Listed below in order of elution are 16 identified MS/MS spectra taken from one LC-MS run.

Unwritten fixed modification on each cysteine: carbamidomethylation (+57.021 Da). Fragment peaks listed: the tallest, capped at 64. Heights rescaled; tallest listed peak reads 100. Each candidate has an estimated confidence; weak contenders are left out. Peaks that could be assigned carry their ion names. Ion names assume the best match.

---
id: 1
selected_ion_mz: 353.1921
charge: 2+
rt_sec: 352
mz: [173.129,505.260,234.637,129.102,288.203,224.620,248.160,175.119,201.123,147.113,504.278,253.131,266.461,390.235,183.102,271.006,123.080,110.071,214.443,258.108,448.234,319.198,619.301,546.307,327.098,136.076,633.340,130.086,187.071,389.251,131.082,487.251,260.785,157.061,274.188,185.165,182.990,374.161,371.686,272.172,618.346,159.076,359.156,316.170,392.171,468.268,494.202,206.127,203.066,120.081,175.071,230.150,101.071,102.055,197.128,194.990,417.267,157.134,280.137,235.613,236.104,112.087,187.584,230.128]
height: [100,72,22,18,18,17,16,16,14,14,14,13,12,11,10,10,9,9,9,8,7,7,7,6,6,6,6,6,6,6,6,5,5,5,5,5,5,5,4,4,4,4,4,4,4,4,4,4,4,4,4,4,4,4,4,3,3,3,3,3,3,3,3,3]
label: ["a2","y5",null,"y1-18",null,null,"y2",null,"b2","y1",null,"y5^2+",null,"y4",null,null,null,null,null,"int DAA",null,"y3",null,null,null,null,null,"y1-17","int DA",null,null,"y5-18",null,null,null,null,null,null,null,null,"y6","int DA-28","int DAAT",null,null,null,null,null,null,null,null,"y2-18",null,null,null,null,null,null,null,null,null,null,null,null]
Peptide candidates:
1. SLDAATK (prob. 0.99)
Monoisotopic mass: 704.3705 Da

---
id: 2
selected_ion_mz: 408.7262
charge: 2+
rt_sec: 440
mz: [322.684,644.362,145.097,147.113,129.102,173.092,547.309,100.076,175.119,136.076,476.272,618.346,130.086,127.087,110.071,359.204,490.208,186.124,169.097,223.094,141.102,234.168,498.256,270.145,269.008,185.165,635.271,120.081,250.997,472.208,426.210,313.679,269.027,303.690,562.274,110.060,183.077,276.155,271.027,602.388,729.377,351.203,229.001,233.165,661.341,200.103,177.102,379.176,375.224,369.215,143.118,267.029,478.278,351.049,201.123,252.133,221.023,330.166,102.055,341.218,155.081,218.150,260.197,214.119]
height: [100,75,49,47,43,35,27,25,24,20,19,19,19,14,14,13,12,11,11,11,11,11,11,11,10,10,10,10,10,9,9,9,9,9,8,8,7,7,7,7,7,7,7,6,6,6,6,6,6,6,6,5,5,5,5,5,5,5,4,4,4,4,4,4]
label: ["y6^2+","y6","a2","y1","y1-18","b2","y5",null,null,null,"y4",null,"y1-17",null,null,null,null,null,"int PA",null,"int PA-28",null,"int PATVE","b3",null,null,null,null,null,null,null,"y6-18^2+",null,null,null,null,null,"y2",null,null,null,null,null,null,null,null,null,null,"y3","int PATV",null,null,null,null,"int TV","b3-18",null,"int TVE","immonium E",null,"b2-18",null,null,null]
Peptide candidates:
1. ATPATVEK (prob. 0.99)
Monoisotopic mass: 815.4389 Da

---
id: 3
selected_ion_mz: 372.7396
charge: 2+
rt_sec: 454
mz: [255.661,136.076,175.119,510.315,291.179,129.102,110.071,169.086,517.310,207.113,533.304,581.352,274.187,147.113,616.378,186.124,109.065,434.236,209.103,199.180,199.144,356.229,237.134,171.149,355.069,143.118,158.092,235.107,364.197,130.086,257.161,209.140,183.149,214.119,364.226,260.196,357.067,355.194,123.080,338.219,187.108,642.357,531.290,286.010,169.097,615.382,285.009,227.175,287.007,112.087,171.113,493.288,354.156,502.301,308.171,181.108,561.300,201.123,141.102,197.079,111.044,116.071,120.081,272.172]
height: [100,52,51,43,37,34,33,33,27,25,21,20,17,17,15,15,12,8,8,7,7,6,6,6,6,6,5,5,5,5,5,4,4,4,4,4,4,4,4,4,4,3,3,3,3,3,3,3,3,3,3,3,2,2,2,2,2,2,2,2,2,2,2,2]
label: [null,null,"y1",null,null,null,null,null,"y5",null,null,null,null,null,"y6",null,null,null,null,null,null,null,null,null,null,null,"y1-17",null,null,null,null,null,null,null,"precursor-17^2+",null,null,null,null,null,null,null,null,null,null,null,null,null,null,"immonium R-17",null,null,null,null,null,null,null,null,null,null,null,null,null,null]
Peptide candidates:
1. KVSAALR (prob. 0.90)
Monoisotopic mass: 743.4654 Da | Protein: Dihydroxy-acid dehydratase (ilvD, D6B7D4) | Species: Streptomyces albidoflavus

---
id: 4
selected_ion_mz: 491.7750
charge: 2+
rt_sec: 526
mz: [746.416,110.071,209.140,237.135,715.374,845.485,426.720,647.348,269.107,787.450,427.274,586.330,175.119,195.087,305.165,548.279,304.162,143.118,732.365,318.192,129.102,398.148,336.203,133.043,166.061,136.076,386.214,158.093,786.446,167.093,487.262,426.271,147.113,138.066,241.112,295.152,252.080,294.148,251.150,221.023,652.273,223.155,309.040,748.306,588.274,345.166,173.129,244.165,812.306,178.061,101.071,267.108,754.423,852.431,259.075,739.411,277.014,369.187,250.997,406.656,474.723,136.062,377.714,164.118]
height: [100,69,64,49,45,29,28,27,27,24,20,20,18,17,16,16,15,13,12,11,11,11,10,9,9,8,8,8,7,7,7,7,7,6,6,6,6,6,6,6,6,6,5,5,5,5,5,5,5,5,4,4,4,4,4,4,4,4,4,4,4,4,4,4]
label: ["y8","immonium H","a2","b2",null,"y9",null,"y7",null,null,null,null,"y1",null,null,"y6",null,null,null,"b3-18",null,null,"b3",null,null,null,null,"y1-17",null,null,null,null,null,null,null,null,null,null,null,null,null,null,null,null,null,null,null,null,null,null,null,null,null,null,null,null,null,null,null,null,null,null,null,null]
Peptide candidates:
1. HVVVSAGGTR (prob. 0.99)
Monoisotopic mass: 981.5356 Da
Probably co-isolated: MHEVTPGGR (2+, m/z 492.24): 269.107 b2; 386.214 y4; 398.148 b3; 487.262 y5; 586.330 y6; 715.374 y7; 852.431 y8

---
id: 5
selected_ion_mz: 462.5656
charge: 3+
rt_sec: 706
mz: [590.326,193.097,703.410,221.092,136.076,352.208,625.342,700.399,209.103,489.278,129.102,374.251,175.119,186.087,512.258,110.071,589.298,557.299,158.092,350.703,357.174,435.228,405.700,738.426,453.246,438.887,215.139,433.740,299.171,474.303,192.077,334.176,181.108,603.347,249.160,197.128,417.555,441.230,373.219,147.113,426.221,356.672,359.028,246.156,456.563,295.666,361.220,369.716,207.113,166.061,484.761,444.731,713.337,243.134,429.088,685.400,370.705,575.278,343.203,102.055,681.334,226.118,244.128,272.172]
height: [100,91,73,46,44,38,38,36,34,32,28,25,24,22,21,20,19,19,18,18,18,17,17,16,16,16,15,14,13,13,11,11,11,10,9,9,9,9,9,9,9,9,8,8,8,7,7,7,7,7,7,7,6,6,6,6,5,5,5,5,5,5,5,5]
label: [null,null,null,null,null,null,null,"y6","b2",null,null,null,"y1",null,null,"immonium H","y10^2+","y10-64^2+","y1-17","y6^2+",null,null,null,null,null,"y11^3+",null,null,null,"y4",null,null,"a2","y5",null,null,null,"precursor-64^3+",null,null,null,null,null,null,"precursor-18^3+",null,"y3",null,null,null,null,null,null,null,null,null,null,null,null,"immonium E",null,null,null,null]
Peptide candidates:
1. AHSM(+15.99)DKPELVSR (prob. 0.99)
Monoisotopic mass: 1384.6769 Da

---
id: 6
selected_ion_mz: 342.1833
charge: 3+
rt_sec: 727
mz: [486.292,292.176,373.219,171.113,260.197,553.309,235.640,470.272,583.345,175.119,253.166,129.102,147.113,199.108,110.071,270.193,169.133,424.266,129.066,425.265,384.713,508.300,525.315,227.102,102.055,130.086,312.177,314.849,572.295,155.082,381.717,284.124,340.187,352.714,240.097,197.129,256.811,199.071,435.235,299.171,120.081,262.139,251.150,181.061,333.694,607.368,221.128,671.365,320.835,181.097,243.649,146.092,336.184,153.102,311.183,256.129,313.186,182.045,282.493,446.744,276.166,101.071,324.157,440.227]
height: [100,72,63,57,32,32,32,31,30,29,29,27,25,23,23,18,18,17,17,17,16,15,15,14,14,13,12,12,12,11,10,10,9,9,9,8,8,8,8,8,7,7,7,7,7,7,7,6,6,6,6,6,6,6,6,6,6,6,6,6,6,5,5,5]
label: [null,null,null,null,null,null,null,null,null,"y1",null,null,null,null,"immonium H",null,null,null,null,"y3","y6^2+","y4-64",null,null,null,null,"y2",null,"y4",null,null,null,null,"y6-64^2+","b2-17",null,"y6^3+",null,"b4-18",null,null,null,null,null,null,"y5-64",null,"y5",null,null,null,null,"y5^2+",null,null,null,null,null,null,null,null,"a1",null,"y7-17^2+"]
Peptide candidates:
1. QQPVM(+15.99)IHR (prob. 0.90)
Monoisotopic mass: 1023.5284 Da | Protein: Threonine--tRNA ligase (thrS, A0ABY3GW67) | Species: Streptomyces albidoflavus
Probably co-isolated: LRPGEPPTR (3+, m/z 341.53): 270.193 b2; 276.166 y2; 373.219 y3; 424.266 b4; 470.272 y4; 553.309 b5

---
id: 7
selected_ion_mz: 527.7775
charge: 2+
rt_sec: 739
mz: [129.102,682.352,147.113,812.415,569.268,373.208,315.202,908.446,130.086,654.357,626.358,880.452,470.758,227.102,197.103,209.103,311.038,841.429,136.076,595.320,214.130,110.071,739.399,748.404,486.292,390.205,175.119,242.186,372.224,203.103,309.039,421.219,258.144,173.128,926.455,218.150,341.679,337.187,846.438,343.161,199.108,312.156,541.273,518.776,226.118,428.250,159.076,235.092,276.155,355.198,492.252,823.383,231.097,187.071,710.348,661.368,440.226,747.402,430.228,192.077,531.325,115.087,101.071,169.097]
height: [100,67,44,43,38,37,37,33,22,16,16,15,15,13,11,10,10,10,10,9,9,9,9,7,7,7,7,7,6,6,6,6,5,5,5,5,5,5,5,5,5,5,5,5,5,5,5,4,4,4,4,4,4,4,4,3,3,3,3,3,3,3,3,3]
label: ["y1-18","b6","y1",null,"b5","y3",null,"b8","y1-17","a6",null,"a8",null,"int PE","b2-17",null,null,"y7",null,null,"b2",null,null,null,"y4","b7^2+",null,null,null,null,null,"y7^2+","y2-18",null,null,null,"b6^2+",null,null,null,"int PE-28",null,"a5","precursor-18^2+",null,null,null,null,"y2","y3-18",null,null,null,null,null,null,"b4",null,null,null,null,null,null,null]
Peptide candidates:
1. GRPEELPEK (prob. 0.99)
Monoisotopic mass: 1053.5455 Da

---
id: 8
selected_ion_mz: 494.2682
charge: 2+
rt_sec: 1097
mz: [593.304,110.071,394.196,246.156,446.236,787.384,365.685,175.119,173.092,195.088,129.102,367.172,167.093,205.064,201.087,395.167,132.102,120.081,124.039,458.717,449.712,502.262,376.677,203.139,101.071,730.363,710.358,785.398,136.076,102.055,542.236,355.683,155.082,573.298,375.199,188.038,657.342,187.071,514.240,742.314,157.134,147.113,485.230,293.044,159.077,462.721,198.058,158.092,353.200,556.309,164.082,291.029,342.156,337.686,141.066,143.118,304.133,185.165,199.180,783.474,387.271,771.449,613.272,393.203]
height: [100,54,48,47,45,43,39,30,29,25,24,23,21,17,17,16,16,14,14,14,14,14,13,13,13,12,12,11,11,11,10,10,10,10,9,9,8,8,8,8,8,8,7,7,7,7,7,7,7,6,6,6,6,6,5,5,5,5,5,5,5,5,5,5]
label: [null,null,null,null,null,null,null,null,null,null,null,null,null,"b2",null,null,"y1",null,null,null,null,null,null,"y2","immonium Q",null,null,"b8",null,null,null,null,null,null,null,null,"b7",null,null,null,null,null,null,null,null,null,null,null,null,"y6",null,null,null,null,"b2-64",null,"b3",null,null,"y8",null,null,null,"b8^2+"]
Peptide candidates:
1. GM(+15.99)VKPGAQAL (prob. 0.90)
Monoisotopic mass: 986.5219 Da

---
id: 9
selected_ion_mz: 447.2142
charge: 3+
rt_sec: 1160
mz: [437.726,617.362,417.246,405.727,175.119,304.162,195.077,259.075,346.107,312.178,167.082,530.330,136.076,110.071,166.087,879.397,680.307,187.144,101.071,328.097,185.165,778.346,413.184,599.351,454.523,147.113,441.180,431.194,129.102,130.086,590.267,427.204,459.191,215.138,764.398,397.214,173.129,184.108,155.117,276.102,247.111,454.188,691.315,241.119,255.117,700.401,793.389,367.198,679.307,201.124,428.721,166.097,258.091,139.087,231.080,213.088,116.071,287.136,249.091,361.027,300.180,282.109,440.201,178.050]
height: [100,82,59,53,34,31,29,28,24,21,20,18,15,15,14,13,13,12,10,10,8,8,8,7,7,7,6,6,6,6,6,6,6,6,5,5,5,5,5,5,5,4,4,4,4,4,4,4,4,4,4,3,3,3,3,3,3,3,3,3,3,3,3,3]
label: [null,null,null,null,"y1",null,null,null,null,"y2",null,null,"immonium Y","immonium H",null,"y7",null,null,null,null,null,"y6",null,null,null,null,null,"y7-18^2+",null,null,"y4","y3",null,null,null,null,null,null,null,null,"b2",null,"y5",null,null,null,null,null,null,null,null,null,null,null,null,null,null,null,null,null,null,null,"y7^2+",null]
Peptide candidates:
1. VM(+15.99)TLTSTYDHR (prob. 0.99)
Monoisotopic mass: 1338.6238 Da | Protein: Multifunctional 2-oxoglutarate metabolism enzyme (kgd, A0AA37FC62) | Species: Streptomyces albidoflavus
Probably co-isolated: QM(+15.99)SLLER (2+, m/z 446.73): 276.102 b2; 304.162 y2; 417.246 y3; 530.330 y4; 617.362 y5; 764.398 y6

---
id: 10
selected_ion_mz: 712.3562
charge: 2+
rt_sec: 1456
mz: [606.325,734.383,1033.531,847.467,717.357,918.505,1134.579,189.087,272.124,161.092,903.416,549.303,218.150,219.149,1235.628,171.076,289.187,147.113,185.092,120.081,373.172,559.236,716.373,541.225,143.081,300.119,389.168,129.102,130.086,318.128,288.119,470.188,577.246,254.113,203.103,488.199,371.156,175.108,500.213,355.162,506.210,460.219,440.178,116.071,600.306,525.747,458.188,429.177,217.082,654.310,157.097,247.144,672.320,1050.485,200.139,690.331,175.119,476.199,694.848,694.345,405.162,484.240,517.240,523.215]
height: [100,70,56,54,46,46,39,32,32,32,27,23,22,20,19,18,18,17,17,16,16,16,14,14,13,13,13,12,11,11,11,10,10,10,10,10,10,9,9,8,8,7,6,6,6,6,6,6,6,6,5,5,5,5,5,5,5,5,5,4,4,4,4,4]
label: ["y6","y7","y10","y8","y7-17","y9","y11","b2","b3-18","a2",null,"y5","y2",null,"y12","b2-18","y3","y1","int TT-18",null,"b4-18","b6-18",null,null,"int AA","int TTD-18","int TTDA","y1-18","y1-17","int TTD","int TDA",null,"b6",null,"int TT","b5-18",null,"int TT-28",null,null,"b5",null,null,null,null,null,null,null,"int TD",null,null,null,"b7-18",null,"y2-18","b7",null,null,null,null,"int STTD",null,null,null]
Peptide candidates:
1. TSTTDAIQGPYAAK (prob. 0.99)
Monoisotopic mass: 1422.6991 Da | Protein: Branched-chain amino acid ABC transporter substrate-binding protein (C0Q91_25565, A0A2A2UM29) | Species: Streptomyces albidoflavus

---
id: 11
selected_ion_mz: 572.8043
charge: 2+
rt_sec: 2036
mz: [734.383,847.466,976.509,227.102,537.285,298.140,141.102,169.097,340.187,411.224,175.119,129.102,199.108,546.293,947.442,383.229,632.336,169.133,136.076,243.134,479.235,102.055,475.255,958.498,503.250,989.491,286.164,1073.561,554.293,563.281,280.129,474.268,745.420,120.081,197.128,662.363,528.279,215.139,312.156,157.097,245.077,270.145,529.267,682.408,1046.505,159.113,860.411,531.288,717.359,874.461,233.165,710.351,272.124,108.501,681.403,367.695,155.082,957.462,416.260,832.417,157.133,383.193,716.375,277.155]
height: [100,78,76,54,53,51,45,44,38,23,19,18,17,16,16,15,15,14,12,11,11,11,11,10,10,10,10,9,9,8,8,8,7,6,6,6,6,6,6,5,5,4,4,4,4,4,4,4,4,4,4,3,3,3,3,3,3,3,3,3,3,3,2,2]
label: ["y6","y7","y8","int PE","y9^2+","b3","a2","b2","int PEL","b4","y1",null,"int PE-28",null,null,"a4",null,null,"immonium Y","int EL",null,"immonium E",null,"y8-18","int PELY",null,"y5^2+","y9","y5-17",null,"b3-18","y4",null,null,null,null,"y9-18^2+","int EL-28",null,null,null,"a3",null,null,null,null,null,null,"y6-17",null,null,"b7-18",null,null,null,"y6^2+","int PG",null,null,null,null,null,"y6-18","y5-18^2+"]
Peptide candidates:
1. APELYPGIER (prob. 0.99)
Monoisotopic mass: 1143.5924 Da
Probably co-isolated: GVDEITDQLR (2+, m/z 573.29): 157.097 b2; 272.124 b3; 416.260 y3; 531.288 y4; 632.336 y5; 745.420 y6; 874.461 y7; 989.491 y8

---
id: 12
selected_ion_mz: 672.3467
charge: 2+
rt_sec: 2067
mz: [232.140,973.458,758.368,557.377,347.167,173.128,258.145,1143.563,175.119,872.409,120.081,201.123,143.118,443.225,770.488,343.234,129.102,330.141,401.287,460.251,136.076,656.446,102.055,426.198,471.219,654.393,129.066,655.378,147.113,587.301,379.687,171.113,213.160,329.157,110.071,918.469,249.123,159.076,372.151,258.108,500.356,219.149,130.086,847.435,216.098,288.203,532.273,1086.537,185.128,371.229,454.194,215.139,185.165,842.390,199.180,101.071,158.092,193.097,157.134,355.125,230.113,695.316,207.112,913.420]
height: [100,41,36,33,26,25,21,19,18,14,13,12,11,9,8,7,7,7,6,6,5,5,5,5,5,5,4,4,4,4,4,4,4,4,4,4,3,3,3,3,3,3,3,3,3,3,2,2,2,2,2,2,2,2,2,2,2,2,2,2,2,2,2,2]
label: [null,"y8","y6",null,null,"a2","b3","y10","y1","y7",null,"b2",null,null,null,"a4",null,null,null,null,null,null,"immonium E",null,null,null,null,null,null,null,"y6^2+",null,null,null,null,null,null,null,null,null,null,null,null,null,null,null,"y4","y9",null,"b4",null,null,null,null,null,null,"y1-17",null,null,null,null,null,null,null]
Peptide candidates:
1. SLGITNPEEIDR (prob. 0.99)
Monoisotopic mass: 1342.6729 Da

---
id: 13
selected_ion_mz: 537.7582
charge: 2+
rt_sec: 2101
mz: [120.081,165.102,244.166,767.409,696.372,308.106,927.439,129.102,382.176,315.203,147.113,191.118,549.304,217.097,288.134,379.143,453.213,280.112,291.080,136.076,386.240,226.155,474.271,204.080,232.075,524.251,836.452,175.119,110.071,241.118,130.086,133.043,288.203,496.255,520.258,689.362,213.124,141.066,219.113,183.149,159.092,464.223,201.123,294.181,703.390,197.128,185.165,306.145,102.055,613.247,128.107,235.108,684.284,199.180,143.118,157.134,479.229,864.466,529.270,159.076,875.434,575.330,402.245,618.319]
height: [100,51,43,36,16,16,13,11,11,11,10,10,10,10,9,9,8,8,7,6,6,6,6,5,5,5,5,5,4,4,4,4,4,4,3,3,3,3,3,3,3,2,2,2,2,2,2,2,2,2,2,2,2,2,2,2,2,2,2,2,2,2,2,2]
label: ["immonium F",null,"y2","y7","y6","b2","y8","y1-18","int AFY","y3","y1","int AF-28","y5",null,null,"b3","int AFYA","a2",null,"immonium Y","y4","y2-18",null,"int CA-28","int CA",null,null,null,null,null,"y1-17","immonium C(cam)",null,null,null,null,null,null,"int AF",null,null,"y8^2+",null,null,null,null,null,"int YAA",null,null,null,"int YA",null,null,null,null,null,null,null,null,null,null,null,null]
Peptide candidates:
1. FCAFYAAPK (prob. 0.99)
Monoisotopic mass: 1073.5004 Da | Protein: Cyclic dehypoxanthine futalosine synthase (mqnC, A0A845VTP8) | Species: Streptomyces albidoflavus

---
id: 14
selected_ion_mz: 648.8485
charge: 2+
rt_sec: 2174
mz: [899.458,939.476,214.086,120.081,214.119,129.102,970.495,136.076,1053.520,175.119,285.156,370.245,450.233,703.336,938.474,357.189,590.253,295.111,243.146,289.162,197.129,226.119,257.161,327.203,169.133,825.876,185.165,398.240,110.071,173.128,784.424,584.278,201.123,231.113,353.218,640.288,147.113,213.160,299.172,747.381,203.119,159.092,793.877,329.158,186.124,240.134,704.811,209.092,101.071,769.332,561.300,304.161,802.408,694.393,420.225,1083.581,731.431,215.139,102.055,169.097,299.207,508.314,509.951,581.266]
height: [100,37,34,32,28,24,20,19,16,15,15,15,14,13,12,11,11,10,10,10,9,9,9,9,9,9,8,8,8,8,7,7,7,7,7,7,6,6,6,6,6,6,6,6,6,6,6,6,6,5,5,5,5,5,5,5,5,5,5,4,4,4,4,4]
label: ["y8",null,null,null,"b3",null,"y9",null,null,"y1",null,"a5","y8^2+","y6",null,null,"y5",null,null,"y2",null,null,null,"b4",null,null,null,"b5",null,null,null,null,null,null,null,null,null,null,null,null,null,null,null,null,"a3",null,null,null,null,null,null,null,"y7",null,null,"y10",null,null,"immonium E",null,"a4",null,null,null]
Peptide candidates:
1. GGVLAPVIGEDNR (prob. 0.99)
Monoisotopic mass: 1295.6834 Da

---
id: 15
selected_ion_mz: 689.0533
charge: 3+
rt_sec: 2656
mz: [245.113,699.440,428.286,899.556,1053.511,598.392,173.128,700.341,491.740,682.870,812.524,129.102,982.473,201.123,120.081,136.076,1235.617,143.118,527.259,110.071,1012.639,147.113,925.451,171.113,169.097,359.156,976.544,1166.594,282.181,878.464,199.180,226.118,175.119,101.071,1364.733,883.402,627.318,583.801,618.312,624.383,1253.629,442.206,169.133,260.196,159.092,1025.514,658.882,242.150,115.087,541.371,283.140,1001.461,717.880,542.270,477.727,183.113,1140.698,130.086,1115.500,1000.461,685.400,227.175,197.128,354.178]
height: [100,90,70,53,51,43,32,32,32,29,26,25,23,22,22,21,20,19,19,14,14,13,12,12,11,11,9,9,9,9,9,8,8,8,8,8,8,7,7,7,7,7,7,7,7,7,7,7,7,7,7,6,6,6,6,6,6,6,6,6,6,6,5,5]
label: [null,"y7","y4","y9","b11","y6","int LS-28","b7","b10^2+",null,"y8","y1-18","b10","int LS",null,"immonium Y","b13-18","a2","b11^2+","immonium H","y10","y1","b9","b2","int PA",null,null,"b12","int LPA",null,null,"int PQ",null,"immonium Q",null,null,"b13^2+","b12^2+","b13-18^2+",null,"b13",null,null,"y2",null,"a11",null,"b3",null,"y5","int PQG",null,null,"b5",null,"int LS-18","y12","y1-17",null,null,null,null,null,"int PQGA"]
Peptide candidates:
1. AVAYHGTPQGALSITGLPALK (prob. 0.99)
Monoisotopic mass: 2064.1368 Da

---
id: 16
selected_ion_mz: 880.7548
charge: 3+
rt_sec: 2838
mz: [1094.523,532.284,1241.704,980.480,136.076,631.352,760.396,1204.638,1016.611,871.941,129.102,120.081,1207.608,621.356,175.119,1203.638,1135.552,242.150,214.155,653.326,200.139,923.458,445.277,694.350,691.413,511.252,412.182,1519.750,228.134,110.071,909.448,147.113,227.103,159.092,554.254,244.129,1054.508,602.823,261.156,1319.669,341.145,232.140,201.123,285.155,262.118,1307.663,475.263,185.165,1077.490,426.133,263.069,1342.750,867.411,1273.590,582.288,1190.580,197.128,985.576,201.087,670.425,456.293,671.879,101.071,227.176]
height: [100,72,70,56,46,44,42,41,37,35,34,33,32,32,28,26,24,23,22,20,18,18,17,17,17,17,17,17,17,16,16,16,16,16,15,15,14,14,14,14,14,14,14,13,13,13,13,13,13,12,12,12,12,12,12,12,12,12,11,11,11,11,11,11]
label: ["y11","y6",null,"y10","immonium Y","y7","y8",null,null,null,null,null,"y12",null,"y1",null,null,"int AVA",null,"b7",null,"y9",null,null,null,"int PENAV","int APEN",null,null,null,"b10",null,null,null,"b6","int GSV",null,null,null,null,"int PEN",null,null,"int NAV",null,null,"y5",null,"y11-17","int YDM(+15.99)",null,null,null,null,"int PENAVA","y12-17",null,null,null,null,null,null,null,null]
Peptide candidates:
1. AAPENAVANAYDM(+15.99)VINGYEVGGGSVR (prob. 0.90)
Monoisotopic mass: 2639.2286 Da

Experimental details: Digested with trypsin. The spectra come from Orbitrap Exploris 480, and fragmentation was by HCD.